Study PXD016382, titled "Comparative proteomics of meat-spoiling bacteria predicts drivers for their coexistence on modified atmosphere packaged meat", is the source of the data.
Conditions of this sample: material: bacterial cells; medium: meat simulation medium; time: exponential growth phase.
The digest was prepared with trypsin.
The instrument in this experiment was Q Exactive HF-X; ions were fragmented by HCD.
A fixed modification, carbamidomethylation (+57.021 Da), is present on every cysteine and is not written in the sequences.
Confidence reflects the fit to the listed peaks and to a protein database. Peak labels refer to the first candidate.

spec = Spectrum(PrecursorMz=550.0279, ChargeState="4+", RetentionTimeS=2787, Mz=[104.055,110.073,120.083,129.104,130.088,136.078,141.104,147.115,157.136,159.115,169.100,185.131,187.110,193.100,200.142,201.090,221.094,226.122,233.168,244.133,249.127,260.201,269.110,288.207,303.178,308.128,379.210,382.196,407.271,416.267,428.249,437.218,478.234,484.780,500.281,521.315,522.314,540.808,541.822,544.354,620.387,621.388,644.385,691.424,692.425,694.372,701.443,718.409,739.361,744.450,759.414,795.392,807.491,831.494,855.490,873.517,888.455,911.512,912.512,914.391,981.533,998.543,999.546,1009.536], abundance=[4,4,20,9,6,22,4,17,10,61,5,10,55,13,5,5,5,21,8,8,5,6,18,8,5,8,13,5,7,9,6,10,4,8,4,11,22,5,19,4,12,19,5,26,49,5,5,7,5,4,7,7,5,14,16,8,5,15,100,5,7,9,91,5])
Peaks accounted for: 147.115: y1 +K | 914.391: y8 | 795.392: y14^2 | 185.131: b2 +IA | 130.088: y1-NH3 | 157.136: a2 | 110.073: imm. H | 120.083: imm. F
Peptide call: IAEFFPTHQLVAEEDDAHK (tentative, 60%)